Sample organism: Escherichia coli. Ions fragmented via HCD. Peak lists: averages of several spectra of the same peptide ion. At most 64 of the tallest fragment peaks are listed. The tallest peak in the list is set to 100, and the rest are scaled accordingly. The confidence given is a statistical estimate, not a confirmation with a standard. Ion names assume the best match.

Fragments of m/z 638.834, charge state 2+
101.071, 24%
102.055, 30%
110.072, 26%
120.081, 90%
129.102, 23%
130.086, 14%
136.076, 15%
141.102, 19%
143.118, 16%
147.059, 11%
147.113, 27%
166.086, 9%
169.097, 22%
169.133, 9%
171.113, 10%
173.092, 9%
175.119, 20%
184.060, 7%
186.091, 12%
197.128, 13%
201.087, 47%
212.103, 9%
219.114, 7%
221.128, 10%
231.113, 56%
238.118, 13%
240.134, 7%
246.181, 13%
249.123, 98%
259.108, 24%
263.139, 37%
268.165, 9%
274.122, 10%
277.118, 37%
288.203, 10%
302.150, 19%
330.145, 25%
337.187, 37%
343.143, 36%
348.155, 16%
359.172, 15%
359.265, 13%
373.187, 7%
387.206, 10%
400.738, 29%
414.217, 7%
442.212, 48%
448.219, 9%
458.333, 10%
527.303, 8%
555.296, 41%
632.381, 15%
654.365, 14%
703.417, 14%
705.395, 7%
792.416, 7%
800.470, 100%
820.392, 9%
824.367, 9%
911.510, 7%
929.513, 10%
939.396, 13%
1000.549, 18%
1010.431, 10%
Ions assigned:
147.113 → y1
246.181 → y2
359.265 → y3
458.333 → y4
632.381 → y5
703.417 → y6
800.470 → y7
400.738 → y7(2+)
929.513 → y8
1000.549 → y9
277.118 → b2
348.155 → b3
129.102 → y1-H2O
130.086 → y1-NH3
259.108 → b2-H2O
330.145 → b3-H2O
102.055 → a1
249.123 → a2
141.102 → internal PA-CO
169.097 → internal PA
173.092 → internal AE-CO
201.087 → internal AE
219.114 → internal FA
274.122 → internal C[+71.0371]V
343.143 → internal PAC[+71.0371]
387.206 → internal C[+71.0371]VI
442.212 → internal PAC[+71.0371]V
555.296 → internal PAC[+71.0371]VI
654.365 → internal PAC[+71.0371]VIV
120.081 → immonium F
Assignment: EFAEPAC[+71.0371]VIVK [0.99]
Elemental formula: C58H93N13O17S
Theoretical neutral mass: 1275.6533 Da
Share of listed intensity explained: 64%
Bonds covered: 9 of 10
Protein: Bifunctional purine biosynthesis protein PurH (purH, P15639)
Position in protein: 277-287
Species: Escherichia coli